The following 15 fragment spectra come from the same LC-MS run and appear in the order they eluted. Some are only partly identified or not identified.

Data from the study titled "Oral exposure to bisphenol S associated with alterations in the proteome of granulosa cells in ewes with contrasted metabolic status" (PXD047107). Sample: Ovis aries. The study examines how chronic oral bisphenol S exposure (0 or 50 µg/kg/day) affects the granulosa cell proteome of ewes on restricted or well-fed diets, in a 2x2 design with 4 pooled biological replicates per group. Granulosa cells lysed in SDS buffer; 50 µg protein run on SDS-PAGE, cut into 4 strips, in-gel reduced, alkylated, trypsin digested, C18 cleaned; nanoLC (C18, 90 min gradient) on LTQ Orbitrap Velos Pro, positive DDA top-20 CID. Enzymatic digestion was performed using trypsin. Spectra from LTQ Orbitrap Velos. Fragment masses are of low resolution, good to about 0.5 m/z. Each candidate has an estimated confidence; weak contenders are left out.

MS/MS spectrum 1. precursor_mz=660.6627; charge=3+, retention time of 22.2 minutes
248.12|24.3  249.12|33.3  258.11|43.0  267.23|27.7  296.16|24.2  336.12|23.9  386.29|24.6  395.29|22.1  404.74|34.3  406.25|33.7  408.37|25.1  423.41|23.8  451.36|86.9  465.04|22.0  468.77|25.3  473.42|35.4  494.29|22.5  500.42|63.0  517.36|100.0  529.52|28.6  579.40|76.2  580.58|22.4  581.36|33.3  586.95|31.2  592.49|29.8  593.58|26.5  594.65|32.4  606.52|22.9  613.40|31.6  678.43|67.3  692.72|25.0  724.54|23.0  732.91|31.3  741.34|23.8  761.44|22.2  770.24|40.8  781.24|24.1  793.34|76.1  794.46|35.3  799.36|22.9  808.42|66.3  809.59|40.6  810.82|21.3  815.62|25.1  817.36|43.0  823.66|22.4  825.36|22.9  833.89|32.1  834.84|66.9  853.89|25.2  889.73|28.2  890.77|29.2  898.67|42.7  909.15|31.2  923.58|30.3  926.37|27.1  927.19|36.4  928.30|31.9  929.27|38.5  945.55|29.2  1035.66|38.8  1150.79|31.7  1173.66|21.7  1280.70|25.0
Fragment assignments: y4 at 517.36; y6 +YK at 808.42; y6^2+ at 404.74; y7 +D at 923.58; y13^2+ at 833.89; y14^2+ +E at 898.67; b4 at 451.36; b5 +K at 579.40; b6 +V at 678.43; b7^2+ +D(+21.98) at 408.37; b8^2+ +L at 465.04; b9^2+ +E at 529.52; b10^2+ +D at 586.95; b14^2+ at 853.89; y3-17 at 386.29; y14-18^2+ at 889.73; b3-18 at 296.16; b5 isotope at 580.58; y6 isotope at 809.59
Possible sequences:
#1 ALEHKVDLEDYKNQQK and a sodium ion in place of a proton (+21.982 Da), position not fixed by the fragments (0.90)

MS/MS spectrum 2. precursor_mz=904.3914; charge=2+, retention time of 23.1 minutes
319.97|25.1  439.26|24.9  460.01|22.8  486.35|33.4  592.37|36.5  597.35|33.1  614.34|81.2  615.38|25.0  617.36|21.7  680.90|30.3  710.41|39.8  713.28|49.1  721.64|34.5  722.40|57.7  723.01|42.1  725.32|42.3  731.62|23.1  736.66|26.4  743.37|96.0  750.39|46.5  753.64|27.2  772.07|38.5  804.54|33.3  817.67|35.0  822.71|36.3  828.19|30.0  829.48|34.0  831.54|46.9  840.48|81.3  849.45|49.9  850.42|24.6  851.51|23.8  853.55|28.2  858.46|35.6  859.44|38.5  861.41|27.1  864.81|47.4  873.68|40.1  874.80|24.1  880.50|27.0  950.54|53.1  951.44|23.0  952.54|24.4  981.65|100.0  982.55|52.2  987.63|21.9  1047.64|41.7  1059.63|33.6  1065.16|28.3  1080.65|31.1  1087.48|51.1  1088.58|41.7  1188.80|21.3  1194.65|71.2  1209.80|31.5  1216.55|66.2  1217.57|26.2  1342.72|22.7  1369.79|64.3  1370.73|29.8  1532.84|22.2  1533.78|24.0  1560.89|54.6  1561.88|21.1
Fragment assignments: y6 at 592.37; y7 +E at 721.64; y8 +H at 858.46; y11 +E(+21.98)VT at 1209.80; y12 +C(+57.02) at 1369.79; y14^2+ +YT at 817.67; b4 at 439.26; b6 +C(+57.02)E(+21.98) at 750.39; b7 +V at 849.45; b8 +T at 950.54; b9 +H at 1087.48; b10 +E at 1216.55; b13^2+ +GST at 731.62; b14 +V at 1560.89; b12-18 at 1342.72; a14 at 1532.84; b15^2+ or b7-18 at 831.54; b7 isotope at 850.42; b8 isotope at 951.44; b9 isotope at 1088.58; b10 isotope at 1217.57; y12 isotope at 1370.73; b14 isotope at 1561.88
Possible sequences:
#1 SSYTC(+57.02)EVTHEGSTVTK with a sodium ion in place of a proton (+21.982 Da); the site is not settled (0.90)

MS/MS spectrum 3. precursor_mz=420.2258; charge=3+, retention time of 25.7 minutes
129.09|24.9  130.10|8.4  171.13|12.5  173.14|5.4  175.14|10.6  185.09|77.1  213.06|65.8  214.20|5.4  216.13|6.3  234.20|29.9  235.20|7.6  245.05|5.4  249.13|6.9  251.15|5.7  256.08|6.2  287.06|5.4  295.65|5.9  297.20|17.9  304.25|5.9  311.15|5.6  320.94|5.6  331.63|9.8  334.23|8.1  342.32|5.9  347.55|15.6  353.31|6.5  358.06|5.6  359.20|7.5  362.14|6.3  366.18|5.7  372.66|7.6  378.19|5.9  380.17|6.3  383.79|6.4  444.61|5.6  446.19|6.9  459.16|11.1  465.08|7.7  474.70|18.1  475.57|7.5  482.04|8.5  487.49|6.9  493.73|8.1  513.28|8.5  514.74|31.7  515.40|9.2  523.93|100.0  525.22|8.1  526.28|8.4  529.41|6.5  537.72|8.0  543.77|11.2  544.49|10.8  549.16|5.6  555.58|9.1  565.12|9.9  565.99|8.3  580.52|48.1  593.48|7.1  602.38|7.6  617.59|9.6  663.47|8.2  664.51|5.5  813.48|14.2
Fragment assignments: y2 +SK at 234.20; y3^2+ +N(+0.98) at 175.14; y4 +P at 446.19; y5 +R at 602.38; y6^2+ +D at 359.20; y8^2+ +SL at 459.16; y9^2+ +E at 523.93; y10^2+ +L at 580.52; b2 +VL at 213.06; b3 +E at 342.32; b7 at 813.48; b9^2+ +PN(+0.98) at 513.28; y1-18 at 129.09; y2-18 at 216.13; y9-18^2+ at 514.74; a2 at 185.09
Possible sequences:
#1 VLESLDRPN(+0.98)SK (0.98)
Elemental formula: C53H91N15O20
Matched intensity: 54%

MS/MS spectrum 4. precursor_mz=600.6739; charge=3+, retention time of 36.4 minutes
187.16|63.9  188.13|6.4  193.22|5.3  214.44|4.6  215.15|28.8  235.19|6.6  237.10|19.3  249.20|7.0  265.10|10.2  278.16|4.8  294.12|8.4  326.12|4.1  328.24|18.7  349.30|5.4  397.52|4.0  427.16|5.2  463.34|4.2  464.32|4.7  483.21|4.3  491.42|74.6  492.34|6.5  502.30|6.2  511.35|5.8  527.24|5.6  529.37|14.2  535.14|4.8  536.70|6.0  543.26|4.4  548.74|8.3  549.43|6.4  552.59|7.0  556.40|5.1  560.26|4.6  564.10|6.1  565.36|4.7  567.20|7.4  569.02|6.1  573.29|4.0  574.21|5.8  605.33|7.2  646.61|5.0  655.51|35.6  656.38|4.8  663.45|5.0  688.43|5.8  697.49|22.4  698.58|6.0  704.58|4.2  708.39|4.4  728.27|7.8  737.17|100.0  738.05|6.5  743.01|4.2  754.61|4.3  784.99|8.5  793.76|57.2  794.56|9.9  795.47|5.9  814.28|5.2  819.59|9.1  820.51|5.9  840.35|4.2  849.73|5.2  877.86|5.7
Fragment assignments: y7 at 697.49; y10^2+ +N(+0.98)KR at 548.74; y12^2+ +NV at 655.51; y13^2+ +Y at 737.17; y14^2+ +I at 793.76; y14^3+ at 529.37; b2 +TL at 215.15; b3 +I at 328.24; b5 +YN at 605.33; b6 +V at 704.58; b7 +N(+0.98) at 819.59; a2 at 187.16; y9^2+ or b4 at 491.42; y7 isotope at 698.58; b7 isotope at 820.51
Possible sequences:
#1 TLIYNVN(+0.98)KRPSGIPAR (0.85)
#2 TLIYN(+0.98)VNKRPSGIPAR (0.10)
The doubt is over which residue is modified.
Elemental formula: C80H134N24O23
Matched intensity: 61%

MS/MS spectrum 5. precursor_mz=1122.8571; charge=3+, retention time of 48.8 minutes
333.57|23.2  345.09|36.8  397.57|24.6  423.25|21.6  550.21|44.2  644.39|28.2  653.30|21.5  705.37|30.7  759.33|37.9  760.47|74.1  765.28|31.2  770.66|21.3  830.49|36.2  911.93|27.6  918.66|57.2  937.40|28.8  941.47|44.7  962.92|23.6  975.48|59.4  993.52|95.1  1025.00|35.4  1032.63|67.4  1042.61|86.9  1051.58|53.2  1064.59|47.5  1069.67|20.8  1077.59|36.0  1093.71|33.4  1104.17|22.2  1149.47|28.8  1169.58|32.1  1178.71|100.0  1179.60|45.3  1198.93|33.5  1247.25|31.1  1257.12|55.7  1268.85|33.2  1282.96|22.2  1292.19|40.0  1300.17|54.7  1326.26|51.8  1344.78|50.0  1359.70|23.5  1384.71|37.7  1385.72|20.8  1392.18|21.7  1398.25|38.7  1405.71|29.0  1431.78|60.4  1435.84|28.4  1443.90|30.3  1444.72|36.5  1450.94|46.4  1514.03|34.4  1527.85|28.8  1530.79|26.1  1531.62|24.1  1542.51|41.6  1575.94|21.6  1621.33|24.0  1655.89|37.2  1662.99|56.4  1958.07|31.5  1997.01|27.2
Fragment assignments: y6 at 759.33; y7 +A at 830.49; y8 +Y at 993.52; y9 +A at 1064.59; y10 +N at 1178.71; y13 +QSH at 1530.79; y15^2+ +EY at 911.93; y17 +SS at 1997.01; y18^2+ +S at 1042.61; y20^2+ +TL at 1149.47; y23^2+ +STL at 1300.17; y26^2+ +SLS at 1443.90; y26^3+ at 962.92; y28^2+ +TY at 1575.94; b11 at 1169.58; b12 +L at 1282.96; b17^2+ at 918.66; b23^2+ at 1268.85; b9-18 at 937.40; y10 isotope at 1179.60; y13 isotope at 1531.62
Possible sequences:
#1 KSTYSLSSTLTLSSSEYQSHNAYAC(+57.02)EVSHK as its M+1 isotope (0.90)
Elemental formula: C143H221N39O53S
Matched intensity: 36%
From protein: Ig-like domain-containing protein (JEQ12_013893, A0A836A6X3)

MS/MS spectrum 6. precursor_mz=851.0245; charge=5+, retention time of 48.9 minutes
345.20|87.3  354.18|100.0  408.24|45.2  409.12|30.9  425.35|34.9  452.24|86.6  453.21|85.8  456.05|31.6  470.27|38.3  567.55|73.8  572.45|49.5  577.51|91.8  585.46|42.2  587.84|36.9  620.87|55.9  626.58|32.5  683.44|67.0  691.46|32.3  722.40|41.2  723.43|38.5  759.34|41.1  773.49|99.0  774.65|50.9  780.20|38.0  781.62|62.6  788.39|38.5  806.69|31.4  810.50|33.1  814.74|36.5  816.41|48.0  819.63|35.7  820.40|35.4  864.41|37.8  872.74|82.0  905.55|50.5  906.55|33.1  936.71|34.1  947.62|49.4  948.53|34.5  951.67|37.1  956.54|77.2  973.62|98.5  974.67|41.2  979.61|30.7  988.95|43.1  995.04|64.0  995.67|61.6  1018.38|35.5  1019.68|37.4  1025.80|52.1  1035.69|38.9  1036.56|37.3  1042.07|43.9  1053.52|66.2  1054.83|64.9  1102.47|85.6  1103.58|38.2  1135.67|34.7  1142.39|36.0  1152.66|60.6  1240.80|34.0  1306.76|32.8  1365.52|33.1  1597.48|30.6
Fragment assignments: y3 +PTK at 345.20; y5 +NI at 572.45; y7 +NS at 773.49; y9 +TV at 973.62; b4 at 470.27; b8 at 956.54; b10^2+ +NV at 585.46; y7 isotope at 774.65; y9 isotope at 974.67
Possible sequences:
#1 QNQVKDNENVVNEYSSHLEKHQLYIHETVNSNIPTK as its M+2 isotope (0.80)

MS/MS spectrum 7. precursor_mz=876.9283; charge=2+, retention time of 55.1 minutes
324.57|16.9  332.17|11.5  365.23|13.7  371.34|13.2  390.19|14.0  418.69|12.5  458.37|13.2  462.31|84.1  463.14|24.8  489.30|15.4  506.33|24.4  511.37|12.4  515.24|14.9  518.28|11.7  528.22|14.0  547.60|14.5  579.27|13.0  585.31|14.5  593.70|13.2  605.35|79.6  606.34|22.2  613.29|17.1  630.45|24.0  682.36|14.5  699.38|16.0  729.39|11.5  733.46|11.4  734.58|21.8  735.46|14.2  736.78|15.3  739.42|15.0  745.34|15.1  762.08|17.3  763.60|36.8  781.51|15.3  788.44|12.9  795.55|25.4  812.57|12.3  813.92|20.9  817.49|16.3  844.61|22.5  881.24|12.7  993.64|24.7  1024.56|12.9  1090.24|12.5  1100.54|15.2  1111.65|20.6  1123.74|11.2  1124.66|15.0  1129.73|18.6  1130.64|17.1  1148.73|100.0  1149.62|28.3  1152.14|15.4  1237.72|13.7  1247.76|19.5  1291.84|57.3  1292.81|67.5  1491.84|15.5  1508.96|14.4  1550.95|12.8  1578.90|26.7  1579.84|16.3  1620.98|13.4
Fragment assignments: no assignments
Possible sequences: unidentified

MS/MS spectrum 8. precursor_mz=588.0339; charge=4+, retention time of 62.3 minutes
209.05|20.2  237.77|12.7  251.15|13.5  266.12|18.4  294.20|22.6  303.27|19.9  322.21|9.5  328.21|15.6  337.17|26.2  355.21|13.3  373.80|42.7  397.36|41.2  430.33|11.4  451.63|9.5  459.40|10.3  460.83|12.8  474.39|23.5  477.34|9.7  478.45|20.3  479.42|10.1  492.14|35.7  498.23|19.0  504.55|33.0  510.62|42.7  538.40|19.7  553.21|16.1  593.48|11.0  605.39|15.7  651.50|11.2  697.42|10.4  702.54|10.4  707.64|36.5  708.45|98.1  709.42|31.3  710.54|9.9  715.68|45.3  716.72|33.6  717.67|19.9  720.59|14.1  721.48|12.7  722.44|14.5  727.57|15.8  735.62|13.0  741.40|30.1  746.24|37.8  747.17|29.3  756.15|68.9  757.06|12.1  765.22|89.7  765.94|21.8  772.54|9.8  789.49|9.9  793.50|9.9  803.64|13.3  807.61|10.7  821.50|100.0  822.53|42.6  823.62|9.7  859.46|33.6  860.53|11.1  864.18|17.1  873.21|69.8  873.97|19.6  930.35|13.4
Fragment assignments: no assignments
Possible sequences: no reliable match

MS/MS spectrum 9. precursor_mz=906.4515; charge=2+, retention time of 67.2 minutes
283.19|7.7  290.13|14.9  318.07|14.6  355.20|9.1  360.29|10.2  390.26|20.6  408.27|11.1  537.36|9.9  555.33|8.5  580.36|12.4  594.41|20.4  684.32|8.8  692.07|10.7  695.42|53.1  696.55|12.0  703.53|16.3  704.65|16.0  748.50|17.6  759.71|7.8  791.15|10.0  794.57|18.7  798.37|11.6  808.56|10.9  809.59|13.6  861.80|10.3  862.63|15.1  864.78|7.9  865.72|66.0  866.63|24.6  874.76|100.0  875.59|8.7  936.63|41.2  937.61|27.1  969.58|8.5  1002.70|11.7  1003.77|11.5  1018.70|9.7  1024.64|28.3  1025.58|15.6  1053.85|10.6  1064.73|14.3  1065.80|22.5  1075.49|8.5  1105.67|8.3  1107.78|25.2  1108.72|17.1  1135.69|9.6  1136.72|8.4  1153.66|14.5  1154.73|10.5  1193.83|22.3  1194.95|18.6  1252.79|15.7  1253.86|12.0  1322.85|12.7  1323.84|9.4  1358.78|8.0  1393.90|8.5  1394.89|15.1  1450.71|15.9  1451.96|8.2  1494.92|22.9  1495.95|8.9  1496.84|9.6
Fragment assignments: y3 +WGK at 390.26; y4 +F at 537.36; y5 +G at 594.41; y6 +T at 695.42; y7 +V at 794.57; y8 +A at 865.72; y9 +A at 936.63; y10 +K at 1064.73; y11 +E at 1193.83; y12 +E at 1322.85; y13 +A at 1393.90; y14 +T at 1494.92; b6 at 748.50; b9 +KAA at 1018.70; y6 isotope at 696.55; y8 isotope at 866.63; y9 isotope at 937.61; y11 isotope at 1194.95; y12 isotope at 1323.84; y14 isotope at 1495.95
Possible sequences:
#1 (+57.02)-M(+15.99)LTAEEKAAVTGFWGK (0.70)

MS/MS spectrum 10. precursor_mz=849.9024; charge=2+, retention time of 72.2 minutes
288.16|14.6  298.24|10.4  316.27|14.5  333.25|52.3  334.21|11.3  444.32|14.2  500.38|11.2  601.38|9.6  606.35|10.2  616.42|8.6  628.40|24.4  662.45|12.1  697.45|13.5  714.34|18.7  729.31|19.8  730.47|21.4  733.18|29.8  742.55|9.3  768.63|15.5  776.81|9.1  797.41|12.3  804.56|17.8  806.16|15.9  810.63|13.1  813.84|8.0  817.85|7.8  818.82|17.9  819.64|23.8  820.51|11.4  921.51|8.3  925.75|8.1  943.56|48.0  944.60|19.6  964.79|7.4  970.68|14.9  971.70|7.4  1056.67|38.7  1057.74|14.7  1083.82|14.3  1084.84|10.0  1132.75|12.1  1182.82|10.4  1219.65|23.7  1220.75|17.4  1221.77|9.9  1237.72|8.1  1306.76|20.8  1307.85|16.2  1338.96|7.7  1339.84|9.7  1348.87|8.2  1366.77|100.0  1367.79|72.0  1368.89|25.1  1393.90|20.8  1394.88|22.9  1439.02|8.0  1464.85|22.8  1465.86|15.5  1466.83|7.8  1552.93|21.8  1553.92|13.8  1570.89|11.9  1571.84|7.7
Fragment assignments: y2 +WK at 333.25; y5 +GSE(+21.98) at 628.40; y6 +T at 729.31; y8 +TL at 943.56; y9 +L at 1056.67; y10 +Y at 1219.65; y11 +S at 1306.76; y12 +S at 1393.90; y12^2+ at 697.45; y13 +A at 1464.85; y13^2+ at 733.18; y14^2+ +A at 768.63; b9 at 970.68; b13 at 1366.77; b14 +W at 1552.93; y2-17 at 316.27; b3-18 at 288.16; y8 isotope at 944.60; b9 isotope at 971.70; y9 isotope at 1057.74; y10 isotope at 1220.75; y11 isotope at 1307.85; b13 isotope at 1367.79; y12 isotope at 1394.88; y13 isotope at 1465.86; b14 isotope at 1553.92
Possible sequences:
#1 YAASSYLTLTGSEWK, carrying a sodium ion in place of a proton (+21.982 Da) at an undetermined site (0.90)

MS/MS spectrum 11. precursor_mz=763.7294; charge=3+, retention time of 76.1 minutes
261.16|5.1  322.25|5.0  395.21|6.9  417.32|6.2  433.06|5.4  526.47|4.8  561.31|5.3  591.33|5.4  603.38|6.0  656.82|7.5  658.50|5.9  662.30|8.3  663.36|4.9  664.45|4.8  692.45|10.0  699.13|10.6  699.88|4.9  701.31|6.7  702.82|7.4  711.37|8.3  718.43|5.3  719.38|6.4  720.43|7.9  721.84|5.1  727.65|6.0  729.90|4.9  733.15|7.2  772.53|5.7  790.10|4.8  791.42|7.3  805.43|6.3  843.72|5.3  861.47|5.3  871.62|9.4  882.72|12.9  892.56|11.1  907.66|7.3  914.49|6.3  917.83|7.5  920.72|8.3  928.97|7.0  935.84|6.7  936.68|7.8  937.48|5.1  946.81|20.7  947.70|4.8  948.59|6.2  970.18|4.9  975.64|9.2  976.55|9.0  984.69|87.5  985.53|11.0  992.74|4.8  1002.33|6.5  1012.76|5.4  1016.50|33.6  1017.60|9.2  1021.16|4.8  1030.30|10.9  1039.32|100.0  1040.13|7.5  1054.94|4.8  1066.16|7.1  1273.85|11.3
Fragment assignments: y4 at 417.32; y6 +GE at 603.38; y7 +D at 718.43; y8 +S at 805.43; y10 +PN at 1016.50; y17^2+ at 882.72; y19^2+ +GA at 946.81; y21^2+ +GQ at 1039.32; b6 at 526.47; b13 at 1273.85; y7-17 at 701.31; y21-18^2+ at 1030.30; b10-18 at 892.56; y10 isotope at 1017.60
Possible sequences:
#1 LVGQGATAVLLDLPNSDGEAQAK and a sodium ion in place of a proton (+21.982 Da), position not fixed by the fragments (0.40)

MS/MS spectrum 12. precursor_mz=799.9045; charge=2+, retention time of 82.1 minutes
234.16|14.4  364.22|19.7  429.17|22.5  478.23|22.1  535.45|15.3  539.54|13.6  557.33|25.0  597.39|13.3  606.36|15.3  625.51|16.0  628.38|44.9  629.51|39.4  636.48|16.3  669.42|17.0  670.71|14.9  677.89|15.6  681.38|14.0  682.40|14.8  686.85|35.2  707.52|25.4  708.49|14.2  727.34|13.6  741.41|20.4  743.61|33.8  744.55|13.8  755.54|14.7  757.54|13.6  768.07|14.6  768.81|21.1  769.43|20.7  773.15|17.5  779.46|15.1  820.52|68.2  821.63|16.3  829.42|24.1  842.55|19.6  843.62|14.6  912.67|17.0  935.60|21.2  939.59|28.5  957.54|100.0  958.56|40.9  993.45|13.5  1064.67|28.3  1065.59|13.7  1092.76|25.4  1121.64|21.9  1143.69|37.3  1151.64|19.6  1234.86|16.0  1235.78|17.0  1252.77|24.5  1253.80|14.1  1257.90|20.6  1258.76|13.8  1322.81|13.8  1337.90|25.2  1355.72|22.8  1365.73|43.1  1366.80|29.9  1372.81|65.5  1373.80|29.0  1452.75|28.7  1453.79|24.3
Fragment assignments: y2 +SK at 234.16; y5 +STL at 535.45; y6 +A at 606.36; y8 +TL at 820.52; y9 +D at 935.60; y10 +W at 1121.64; y11 +N at 1235.78; y12 +D(+21.98) at 1372.81; y12^2+ at 686.85; y13^2+ +L at 743.61; b3 +LLD(+21.98) at 364.22; b4 +N at 478.23; b6 +WD at 779.46; b8 +TL at 993.45; b9 +A at 1064.67; b10 +S at 1151.64; b11 +T at 1252.77; b12 +L at 1365.73; b13 +S at 1452.75; y12-17 at 1355.72; a5 at 636.48; y8 isotope at 821.63; b9 isotope at 1065.59; b11 isotope at 1253.80; b12 isotope at 1366.80; y12 isotope at 1373.80; b13 isotope at 1453.79
Possible sequences:
#1 LLDNWDTLASTLSK plus a sodium ion in place of a proton (+21.982 Da), site not determined (0.90)

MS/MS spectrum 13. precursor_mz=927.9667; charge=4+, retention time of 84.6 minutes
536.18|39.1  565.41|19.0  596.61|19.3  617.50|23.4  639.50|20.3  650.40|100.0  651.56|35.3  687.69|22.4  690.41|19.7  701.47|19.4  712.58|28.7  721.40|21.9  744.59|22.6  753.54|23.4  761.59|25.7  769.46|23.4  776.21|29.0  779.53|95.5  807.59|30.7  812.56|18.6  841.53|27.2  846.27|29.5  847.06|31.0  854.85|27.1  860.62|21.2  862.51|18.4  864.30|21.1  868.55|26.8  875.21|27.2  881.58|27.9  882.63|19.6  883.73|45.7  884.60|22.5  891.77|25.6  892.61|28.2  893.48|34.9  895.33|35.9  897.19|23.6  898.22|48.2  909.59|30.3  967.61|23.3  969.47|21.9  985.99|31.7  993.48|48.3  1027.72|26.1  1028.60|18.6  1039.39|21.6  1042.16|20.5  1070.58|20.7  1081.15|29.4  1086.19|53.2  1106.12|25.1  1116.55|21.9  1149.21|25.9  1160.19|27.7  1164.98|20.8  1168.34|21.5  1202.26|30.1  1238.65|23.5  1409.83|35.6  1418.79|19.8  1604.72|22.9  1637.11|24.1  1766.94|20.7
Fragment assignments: y6 at 650.40; y7 +E at 779.53; y8 +I at 892.61; y19^2+ at 993.48; y20^2+ +W at 1086.19; b13^2+ at 769.46; b14^2+ +W at 862.51; b18^2+ at 1070.58; b10-18 at 1238.65; b28^3+ or b8-17 at 1039.39; y6 isotope at 651.56
Possible sequences:
#1 LPEEWSQWLSHSGWPGYVRPLPAAAIEGPAYSR as its M+1 isotope (0.90)
Elemental formula: C173H247N45O47
Matched intensity: 25%

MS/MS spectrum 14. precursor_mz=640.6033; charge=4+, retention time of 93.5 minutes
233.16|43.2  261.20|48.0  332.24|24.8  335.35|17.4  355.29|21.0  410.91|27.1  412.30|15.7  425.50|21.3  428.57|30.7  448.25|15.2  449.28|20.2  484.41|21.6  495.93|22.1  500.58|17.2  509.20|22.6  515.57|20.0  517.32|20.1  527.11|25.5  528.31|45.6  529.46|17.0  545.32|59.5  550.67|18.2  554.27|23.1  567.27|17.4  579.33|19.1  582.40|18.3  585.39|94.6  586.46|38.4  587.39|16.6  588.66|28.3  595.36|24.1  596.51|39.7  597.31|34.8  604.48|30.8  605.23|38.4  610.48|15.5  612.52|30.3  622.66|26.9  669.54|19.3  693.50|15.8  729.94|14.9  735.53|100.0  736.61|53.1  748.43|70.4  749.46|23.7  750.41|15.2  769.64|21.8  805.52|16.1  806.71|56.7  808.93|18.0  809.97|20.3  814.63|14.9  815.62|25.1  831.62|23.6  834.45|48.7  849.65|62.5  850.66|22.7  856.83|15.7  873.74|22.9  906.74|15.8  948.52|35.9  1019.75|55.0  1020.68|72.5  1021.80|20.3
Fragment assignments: y3 +HAK at 355.29; y4 +E at 484.41; y5 +T at 585.39; y6 +Y at 748.43; y7 +T at 849.65; y8 +V at 948.52; y9 +A at 1019.75; y14^2+ at 808.93; y15^2+ +E at 873.74; b7 at 814.63; b14^2+ at 806.71; b16^2+ +VT at 906.74; y5 isotope at 586.46; y6 isotope at 749.46; y7 isotope at 850.66
Possible sequences:
#1 (+57.02)-GVLKVFLENVIRDAVTYTEHAK (0.45)
#2 GVLK(+57.02)VFLENVIRDAVTYTEHAK (0.25)
The doubt is over which residue is modified.

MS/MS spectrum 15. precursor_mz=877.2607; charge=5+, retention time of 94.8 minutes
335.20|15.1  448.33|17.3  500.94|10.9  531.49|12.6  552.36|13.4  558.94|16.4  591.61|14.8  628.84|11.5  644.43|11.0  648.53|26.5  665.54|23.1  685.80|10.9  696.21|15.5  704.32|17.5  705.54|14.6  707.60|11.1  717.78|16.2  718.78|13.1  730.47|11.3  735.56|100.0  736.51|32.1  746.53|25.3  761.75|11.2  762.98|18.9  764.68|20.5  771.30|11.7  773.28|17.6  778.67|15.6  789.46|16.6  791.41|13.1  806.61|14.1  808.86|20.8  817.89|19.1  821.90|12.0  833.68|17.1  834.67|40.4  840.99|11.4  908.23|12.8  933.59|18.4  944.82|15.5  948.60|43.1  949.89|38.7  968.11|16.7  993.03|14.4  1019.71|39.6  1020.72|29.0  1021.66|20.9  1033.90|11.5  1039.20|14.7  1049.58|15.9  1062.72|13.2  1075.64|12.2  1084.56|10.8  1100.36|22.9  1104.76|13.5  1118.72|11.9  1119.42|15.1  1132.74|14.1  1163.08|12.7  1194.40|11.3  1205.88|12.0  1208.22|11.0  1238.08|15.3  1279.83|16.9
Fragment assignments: y3 +TSK at 335.20; y4 +L at 448.33; y6 +TV at 648.53; y7 +S at 735.56; y8 +V at 834.67; y9 +N at 948.60; y10 +A at 1019.71; y11 +L at 1132.74; y12 +F at 1279.83; y21^2+ at 1118.72; b5 at 552.36; b6 +L at 665.54; b7 +L at 778.67; b17^2+ at 949.89; y7 isotope at 736.51; y10 isotope at 1020.72
Possible sequences:
#1 LLSHTLLVTLAC(+57.02)HLPNDFTPAVHASLDKFLANVSTVLTSK with a calcium ion in place of two protons (+37.947 Da) (unlocalised) (0.40)